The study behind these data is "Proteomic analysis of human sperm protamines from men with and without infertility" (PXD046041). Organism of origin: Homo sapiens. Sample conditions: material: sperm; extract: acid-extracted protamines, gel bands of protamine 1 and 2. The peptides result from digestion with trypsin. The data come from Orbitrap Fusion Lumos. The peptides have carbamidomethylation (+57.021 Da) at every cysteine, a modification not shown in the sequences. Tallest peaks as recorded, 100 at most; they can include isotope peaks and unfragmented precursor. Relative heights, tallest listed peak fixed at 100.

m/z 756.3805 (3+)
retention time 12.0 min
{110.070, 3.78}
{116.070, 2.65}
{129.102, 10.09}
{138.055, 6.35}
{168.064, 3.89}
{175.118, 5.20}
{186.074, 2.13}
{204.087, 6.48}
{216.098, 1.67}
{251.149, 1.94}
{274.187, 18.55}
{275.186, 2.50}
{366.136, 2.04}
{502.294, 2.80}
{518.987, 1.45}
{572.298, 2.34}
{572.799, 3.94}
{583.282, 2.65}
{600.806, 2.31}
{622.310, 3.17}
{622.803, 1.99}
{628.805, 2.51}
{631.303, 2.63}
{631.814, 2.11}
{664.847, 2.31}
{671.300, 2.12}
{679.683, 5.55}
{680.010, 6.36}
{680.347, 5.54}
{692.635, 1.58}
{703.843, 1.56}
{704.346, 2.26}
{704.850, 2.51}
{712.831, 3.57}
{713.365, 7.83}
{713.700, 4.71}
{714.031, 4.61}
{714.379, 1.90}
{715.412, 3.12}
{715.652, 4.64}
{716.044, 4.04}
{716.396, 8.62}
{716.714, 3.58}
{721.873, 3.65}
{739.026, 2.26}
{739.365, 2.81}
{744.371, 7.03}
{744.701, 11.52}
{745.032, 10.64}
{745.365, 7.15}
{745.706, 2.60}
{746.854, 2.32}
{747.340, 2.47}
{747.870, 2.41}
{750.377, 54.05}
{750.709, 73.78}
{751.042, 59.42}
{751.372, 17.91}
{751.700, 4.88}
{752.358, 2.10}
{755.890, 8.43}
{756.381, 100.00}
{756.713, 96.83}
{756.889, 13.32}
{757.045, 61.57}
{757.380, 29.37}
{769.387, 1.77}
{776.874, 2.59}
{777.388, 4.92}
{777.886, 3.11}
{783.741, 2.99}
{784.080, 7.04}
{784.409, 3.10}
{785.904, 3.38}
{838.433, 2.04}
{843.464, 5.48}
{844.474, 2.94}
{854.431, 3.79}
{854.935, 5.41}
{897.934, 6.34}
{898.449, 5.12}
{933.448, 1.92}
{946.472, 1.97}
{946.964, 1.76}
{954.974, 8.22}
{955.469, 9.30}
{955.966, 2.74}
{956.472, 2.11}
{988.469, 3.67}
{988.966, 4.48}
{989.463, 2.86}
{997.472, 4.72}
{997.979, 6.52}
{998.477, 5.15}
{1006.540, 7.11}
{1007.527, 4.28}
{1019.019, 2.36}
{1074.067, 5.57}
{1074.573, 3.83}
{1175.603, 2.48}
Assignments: 756.381 = parent+++, 756.713 = parent+++ 13C, 750.709 = parent-H2O+++ 13C, 757.045 = parent+++ 13C2, 751.042 = parent-H2O+++ 13C2, 750.377 = parent-H2O+++, 757.380 = parent+++ 13C3, 274.187 = y2+, 751.372 = parent-H2O+++ 13C3, 955.469 = y16++ 13C, 954.974 = y16++, 713.365 = y12-NH3++, 1006.540 = y8+, 997.979 = b17++ 13C, 897.934 = y15++, 679.683 = y17+++, 843.464 = y7+, 854.935 = y14++ 13C, 175.118 = y1+, 998.477 = b17++ 13C2, 777.388 = y13-NH3++, 997.472 = b17++, 988.966 = b17-H2O++ 13C, 854.431 = y14++, 110.070 = H immonium, 988.469 = b17-H2O++, 721.873 = y12++, 712.831 = b12++, 785.904 = y13++, 622.310 = b11-H2O++, 715.412 = y6+, 777.886 = y13-NH3++ 13C, 844.474 = y7+ 13C, 989.463 = b17-H2O++ 13C2, 502.294 = y4+, 955.966 = y16++ 13C2, 631.303 = b11++, 776.874 = b13++, 704.850 = b12-H2O++ 13C2, 1019.019 = y17++, 572.298 = y9++, 664.847 = y11++, 600.806 = y10++, 704.346 = b12-H2O++ 13C, 956.472 = y16++ 13C3, 622.803 = b11-NH3++, 946.472 = y16-NH3++, 703.843 = b12-H2O++
Candidate: ETKNSHQNKGHYQNVVEVR [confident, 99%]
PTMs: none; Calculated mass: 2266.1203 Da; Mass error: -0.3 ppm; Bonds covered: 15 of 18; Protein: Semenogelin-1 (SEMG1, P04279); Protein positions: 209-227; Organism: Homo sapiens; Neutral mass: 2266.120 Da